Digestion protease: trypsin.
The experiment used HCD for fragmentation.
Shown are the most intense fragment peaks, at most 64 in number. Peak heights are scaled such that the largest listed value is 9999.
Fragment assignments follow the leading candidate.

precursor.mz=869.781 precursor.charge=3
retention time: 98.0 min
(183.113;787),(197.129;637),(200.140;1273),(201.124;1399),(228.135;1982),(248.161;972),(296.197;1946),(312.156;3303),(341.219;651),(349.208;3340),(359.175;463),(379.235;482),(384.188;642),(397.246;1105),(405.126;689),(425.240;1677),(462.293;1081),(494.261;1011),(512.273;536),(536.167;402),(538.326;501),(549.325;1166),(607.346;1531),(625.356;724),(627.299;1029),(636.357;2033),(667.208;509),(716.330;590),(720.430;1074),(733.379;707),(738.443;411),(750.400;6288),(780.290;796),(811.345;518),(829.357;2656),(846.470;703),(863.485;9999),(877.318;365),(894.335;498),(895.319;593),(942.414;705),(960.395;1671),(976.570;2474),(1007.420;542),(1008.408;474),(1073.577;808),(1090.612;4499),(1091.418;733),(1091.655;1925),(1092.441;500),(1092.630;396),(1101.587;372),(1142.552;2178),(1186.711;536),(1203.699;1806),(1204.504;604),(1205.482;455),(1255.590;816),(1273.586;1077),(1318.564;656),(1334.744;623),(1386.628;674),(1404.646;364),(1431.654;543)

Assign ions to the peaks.
248.161 (y(2) +TK); 349.208 (y(3) +T); 462.293 (y(4) +I); 549.325 (y(5) +S); 636.357 (y(6) +S); 750.400 (y(7) +N); 863.485 (y(8) +I); 976.570 (y(9) +I); 1090.612 (y(10) +N); 1203.699 (y(11) +L); 1334.744 (y(12) +M); 201.124 (b(2) +IS); 625.356 (b(6)); 738.443 (b(7) +I); 1142.552 (b(11)); 1404.646 (b(13) +MM); 1073.577 (y(10)-NH3); 183.113 (b(2)-H2O); 296.197 (b(3)-H2O); 607.346 (b(6)-H2O); 720.430 (b(7)-H2O); 1255.590 (b(12)-H2O); 1386.628 (b(13)-H2O); 197.129 (internal PV); 200.140 (internal LN-CO); 228.135 (internal LN); 312.156 (internal PVD); 341.219 (internal LNI); 359.175 (internal MLN); 397.246 (internal SIPV); 405.126 (internal SDSD); 425.240 (internal IPVD); 512.273 (internal PVDIS); 627.299 (internal PVDISD)

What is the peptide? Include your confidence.
ISIPVDISDSDMMLNIINSSITTK - confident

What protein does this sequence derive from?
T-complex protein 1 subunit gamma (CCT3, P49368), residues 140 to 163.

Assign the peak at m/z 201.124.
The peak at m/z 201.124 comes from b(2), that is, the first 2 residues (IS), charge 1+.